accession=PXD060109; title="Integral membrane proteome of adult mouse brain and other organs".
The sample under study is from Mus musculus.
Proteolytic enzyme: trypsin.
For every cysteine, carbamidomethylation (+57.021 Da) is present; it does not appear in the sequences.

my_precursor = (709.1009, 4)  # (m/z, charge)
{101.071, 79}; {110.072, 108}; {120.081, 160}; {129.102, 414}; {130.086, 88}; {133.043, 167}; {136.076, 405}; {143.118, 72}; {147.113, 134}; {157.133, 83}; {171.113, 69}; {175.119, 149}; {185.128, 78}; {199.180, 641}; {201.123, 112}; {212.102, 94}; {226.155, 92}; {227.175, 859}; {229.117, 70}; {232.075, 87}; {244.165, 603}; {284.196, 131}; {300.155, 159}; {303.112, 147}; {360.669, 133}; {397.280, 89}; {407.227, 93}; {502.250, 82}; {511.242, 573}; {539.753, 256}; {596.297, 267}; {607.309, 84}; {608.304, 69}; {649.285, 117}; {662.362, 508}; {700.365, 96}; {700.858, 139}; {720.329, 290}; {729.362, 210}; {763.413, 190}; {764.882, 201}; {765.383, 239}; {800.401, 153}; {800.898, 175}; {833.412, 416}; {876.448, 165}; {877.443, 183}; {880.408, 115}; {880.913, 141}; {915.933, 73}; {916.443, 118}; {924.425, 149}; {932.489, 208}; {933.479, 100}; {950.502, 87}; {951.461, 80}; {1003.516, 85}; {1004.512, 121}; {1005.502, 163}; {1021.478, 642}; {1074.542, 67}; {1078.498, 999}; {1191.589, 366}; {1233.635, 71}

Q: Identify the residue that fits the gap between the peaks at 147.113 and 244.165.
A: The spacing of 97.052 matches proline (P), whose residue mass is 97.053.

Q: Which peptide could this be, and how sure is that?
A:
- KDGGQYALVAACAAGGQGHAMIVEAYPK | 99%

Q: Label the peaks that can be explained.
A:
101.071	imm(Q)
110.072	imm(H)
129.102	y1-H2O
130.086	y1-NH3
133.043	imm(C(cam))
136.076	imm(Y)
147.113	y1
226.155	y2-H2O
244.165	y2
284.196	internal-ALV
300.155	internal-VEA
303.112	internal-AAC
360.669	b7++
407.227	y3
607.309	y5
608.304	y11++
649.285	b6
700.858	y13++
720.329	b7
729.362	y14++
764.882	y15++
765.383	y15++ iso1
800.401	y16++
800.898	y16++ iso1
833.412	b8
880.408	y17++
880.913	y17++ iso1
915.933	y18++
916.443	y18++ iso1
932.489	b9
933.479	y8-NH3
950.502	y8
951.461	y19++
1003.516	b10
1004.512	y9-NH3

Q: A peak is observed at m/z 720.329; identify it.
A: Ion: b7. m/z: 720.329. Corresponds to the first 7 residues (KDGGQYA), charge 1+.

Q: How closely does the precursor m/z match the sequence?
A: The error is +2.0 ppm, given a calculated m/z of 709.0995.

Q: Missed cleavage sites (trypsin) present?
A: Cleavage was missed after K1, for a total of 1.

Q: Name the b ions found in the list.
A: b6, b7, b8, b9 and b10.